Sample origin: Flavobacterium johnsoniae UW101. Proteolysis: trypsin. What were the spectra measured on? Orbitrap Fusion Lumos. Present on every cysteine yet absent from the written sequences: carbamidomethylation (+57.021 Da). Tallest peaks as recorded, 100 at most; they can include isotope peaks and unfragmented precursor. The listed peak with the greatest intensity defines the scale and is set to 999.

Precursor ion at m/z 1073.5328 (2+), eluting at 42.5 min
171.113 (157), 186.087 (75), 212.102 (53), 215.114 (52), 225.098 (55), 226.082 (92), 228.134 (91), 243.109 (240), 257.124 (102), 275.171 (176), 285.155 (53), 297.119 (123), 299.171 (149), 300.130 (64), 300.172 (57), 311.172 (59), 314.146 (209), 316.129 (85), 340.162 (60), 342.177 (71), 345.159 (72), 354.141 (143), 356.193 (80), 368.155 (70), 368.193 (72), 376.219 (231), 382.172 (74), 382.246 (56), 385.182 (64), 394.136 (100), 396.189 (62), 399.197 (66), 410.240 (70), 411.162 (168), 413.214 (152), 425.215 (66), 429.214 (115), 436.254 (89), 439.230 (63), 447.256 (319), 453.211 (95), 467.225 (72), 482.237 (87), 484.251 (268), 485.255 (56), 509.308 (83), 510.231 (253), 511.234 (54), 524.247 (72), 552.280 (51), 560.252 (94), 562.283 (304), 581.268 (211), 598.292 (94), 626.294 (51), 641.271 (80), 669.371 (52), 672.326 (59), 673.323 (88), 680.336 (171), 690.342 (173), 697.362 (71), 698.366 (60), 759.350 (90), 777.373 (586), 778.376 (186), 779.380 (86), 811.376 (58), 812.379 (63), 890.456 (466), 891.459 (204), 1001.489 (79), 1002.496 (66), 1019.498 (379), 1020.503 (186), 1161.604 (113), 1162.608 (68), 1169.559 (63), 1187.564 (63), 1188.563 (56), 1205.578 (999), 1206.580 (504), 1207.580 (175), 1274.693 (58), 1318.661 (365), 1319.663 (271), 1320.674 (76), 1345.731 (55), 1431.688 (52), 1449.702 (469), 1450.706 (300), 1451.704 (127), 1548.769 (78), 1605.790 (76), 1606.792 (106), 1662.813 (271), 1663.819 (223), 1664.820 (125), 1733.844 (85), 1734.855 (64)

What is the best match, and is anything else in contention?
AVQNAGGVMIWELSQDATGAK
P(correct): 99%

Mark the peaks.
171.113 = b2, 186.087 = int. NA, 215.114 = int. QN-CO, 228.134 = int. VQ, 243.109 = int. QN, 275.171 = y3, 285.155 = int. AGGV, 299.171 = b3, 300.130 = int. NAGG, 300.172 = int. IW, 314.146 = int. QNA, 316.129 = int. WE, 342.177 = int. VQN, 345.159 = int. GGVM, 376.219 = y4, 396.189 = b4-NH3, 413.214 = b4, 429.214 = int. IWE, 447.256 = y5, 467.225 = b5-NH3, 484.251 = b5, 485.255 = b5 iso1, 524.247 = b6-NH3, 560.252 = int. MIWE, 562.283 = y6, 581.268 = b7-NH3, 598.292 = b7, 669.371 = a8, 672.326 = y7-H2O, 680.336 = b8-NH3, 690.342 = y7, 697.362 = b8, 698.366 = b8 iso1, 777.373 = y8, 778.376 = y8 iso1, 779.380 = y8 iso2, 811.376 = b9-NH3, 890.456 = y9, 891.459 = y9 iso1, 1001.489 = y10-H2O, 1002.496 = y10-H2O iso1, 1019.498 = y10, 1020.503 = y10 iso1, 1187.564 = y11-H2O, 1188.563 = y11-H2O iso1, 1205.578 = y11, 1206.580 = y11 iso1, 1207.580 = y11 iso2, 1318.661 = y12, 1319.663 = y12 iso1, 1320.674 = y12 iso2, 1431.688 = y13-H2O, 1449.702 = y13, 1450.706 = y13 iso1, 1451.704 = y13 iso2, 1548.769 = y14, 1605.790 = y15, 1606.792 = y15 iso1, 1662.813 = y16, 1663.819 = y16 iso1, 1664.820 = y16 iso2, 1733.844 = y17, 1734.855 = y17 iso1

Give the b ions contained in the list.
b2, b3, b4, b5, b7 and b8.

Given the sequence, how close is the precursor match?
With a calculated m/z of 1073.5335, the error comes to -0.7 ppm.

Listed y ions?
y3, y4, y5, y6, y7, y8, y9, y10, y11, y12, y13, y14, y15, y16 and y17.